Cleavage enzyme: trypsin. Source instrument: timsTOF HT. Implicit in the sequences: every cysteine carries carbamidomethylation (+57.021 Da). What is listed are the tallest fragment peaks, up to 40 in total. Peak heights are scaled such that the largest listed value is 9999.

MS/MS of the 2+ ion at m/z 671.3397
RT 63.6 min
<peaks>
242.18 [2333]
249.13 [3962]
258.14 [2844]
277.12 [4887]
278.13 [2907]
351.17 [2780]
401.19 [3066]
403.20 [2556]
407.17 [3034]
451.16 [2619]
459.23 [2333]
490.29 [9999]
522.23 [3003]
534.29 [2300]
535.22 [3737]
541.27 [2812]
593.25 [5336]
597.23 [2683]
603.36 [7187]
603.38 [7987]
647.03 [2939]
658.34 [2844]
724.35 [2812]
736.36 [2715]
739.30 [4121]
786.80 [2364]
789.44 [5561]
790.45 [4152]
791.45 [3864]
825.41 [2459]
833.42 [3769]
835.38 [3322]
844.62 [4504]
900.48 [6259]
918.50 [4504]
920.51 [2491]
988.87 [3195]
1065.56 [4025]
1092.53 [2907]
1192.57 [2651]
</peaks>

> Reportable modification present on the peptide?
None.

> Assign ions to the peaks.
y4: 490.29
y5 +L: 603.38
y6 +W: 789.44
y7 +E: 918.50
y8 +F: 1065.56
b2 +EF: 277.12
b5 +FEW: 739.30
y7-H2O: 900.48
b4-H2O: 535.22
b9-H2O: 1192.57
a2: 249.13

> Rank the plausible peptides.
EFFEWLKETL - 99%

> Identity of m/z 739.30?
The peak at m/z 739.30 belongs to b5, i.e. the first 5 residues (EFFEW), charge 1+.